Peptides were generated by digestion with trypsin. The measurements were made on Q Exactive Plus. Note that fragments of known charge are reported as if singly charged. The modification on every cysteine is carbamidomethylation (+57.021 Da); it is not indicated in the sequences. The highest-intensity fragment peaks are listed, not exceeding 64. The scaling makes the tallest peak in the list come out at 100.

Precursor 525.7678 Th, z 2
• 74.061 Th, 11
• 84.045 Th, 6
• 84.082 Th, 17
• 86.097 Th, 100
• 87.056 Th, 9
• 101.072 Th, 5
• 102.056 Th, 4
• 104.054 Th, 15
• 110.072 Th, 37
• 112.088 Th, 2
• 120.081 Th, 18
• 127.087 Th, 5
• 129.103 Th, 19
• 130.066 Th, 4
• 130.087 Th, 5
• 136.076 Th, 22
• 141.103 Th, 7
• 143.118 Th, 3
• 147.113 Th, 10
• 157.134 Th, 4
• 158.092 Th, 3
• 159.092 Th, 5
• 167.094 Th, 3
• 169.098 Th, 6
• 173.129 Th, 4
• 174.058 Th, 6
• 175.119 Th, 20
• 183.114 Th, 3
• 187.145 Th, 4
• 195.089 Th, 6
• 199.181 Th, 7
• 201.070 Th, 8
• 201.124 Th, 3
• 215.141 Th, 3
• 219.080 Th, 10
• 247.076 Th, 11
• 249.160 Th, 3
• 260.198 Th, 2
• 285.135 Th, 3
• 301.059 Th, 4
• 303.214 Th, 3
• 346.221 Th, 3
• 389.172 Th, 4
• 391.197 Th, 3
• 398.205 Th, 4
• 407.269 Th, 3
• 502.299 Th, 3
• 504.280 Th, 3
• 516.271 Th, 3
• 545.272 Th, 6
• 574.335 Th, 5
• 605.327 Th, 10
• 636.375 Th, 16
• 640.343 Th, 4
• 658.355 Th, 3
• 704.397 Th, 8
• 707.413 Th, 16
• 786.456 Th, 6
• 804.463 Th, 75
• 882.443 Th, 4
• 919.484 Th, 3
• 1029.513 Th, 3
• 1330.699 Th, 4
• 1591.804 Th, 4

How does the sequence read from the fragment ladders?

With m/z 525.7678 and charge 2+, the precursor has a neutral mass of 1049.521 Da.

y series read C-terminus first; origin at water plus a proton (19.018):
y1 147.113: +128.095 = K
y2 260.198: +113.085 = L/I
y3 407.269: +147.071 = F
y5 636.375: +229.106 = a gap (could be Q + T, in either order)
y6 707.413: +71.038 = A
y7 804.463: +97.050 = P
y8 919.484: +115.021 = D
From the last y ion up to MH+: 131.04 = M

Result: MDPA[gap 229.106]FLK, incomplete where a mass is shown. L = Leu or Ile.

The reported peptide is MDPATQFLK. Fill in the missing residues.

TQ weighs 229.106, for the gap of 229.106.
Calculated mass 1049.522 Da; observed 1049.521 Da.

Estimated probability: 0.99
Assigned peaks: Imm-T = 74.06; Imm-Q-NH3 = 84.05; Imm-K-NH3 = 84.08; Imm-L/I = 86.10; Imm-Q = 101.07; Imm-M = 104.05; Imm-F = 120.08; y1-H2O+ = 129.10; y1-NH3+ = 130.09; int. PA-CO = 141.10; y1+ = 147.11; int. PA = 169.10; a2+ = 219.08; b2+ = 247.08; y2+ = 260.20; int. PATQ = 398.21; y3+ = 407.27; int. PATQF = 545.27; y5+ = 636.38; int. PATQFL = 658.36; y6+ = 707.41; y7-H2O+ = 786.46; y7+ = 804.46; y8+ = 919.48